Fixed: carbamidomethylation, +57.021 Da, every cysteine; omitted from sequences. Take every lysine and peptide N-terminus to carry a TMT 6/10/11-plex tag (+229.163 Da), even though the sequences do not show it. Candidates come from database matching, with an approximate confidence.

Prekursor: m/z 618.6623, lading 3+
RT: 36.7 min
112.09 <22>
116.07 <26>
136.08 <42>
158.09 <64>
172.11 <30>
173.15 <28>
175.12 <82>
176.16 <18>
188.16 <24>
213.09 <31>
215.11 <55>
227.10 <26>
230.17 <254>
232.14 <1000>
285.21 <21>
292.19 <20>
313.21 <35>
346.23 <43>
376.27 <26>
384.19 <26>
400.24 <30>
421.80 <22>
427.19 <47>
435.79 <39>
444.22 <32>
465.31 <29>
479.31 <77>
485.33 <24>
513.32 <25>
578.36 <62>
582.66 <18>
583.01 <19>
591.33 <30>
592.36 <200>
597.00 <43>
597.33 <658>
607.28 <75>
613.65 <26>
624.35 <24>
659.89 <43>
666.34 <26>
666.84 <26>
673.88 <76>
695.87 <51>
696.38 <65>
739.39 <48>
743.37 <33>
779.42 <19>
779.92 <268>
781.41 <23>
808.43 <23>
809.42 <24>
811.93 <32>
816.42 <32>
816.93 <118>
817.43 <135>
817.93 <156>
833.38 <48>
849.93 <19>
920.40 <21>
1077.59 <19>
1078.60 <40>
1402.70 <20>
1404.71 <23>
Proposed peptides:
1. M(+15.99)SLKSPEYPDGR - confident
PTMs: oxidation on M1; Molecular formula: C75[13C]8H134N18[15N]2O25S; Theoretical neutral mass: 1852.9759 Da; Matched intensity: 56%; Cleavages seen: 8 of 11; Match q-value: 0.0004; Protein match: Acetyl-CoA carboxylase 1 (Acaca, Q5SWU9); Location: 1663-1674; Protein's organism: Mus musculus; Neutral mass: 1852.965 Da; Order not shown by the fragments: L3-K4, P6-E7, P9-D10
Ions assigned:
112.09: imm(R-NH3)
136.08: imm(Y)
158.09: y1-NH3
175.12: y1
215.11: y2-NH3
230.17: whole tag
232.14: y2
400.24: b2-CH4SO
427.19: y4-NH3
444.22: y4
513.32: b3-CH4SO
597.33: precursor-CH4SO^3+
607.28: y5
624.35: b7^2+
695.87: y10^2+
696.38: y10^2+ iso1
739.39: y11^2+
811.93: b10^2+
833.38: y7
920.40: y8

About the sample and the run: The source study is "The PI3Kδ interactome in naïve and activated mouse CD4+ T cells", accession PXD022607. Derived from Mus musculus. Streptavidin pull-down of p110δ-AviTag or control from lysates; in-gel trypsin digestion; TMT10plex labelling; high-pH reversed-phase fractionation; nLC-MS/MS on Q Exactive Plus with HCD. Conditions of this sample: material: CD4+ T cell blasts; extract: streptavidin affinity purification; mixed: p110δ-AviTag vs control pull-down, unstimulated vs TCR-stimulated. Proteolytic enzyme: trypsin. The fragmentation method was HCD, and the measurements were made on Q Exactive Plus.